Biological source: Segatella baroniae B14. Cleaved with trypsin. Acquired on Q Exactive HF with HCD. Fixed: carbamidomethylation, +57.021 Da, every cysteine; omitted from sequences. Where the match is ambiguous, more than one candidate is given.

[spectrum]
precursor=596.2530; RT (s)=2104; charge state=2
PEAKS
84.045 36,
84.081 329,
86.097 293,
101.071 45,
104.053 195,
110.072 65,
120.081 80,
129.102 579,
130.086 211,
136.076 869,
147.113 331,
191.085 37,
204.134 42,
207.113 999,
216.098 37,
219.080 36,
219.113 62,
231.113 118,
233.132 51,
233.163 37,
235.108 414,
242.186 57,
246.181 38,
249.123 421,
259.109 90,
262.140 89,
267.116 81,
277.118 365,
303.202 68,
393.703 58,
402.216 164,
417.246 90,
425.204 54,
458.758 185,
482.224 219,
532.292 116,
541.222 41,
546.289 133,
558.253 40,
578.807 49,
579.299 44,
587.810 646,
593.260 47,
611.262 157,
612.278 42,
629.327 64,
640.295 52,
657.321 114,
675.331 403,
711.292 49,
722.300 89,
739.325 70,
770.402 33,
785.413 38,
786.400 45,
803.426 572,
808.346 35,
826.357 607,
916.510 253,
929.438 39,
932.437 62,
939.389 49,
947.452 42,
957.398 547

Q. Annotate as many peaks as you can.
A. 84.045 = imm. E-H2O, 84.081 = imm. K-NH3, 101.071 = imm. Q, 104.053 = imm. M, 129.102 = y1-H2O, 130.086 = y1-NH3, 136.076 = imm. Y, 147.113 = y1, 191.085 = internal-MS-CO, 207.113 = a2, 216.098 = internal-SQ, 219.080 = internal-MS, 235.108 = b2, 262.140 = y2, 425.204 = y3, 482.224 = y4, 593.260 = y5-H2O, 611.262 = y5, 722.300 = y6-NH3, 739.325 = y6, 808.346 = y7-H2O, 826.357 = y7, 939.389 = y8-H2O, 957.398 = y8

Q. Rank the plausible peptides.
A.
* AYMSQEGYDK - confident
Another precursor seems to contribute: EFIKEENGVK, charge 2, m/z 596.81; its peaks: 246.181 = y2, 277.118 = b2, 303.202 = y3, 417.246 = y4, 546.289 = y5, 675.331 = y6, 803.426 = y7, 916.510 = y8, 947.452 = b8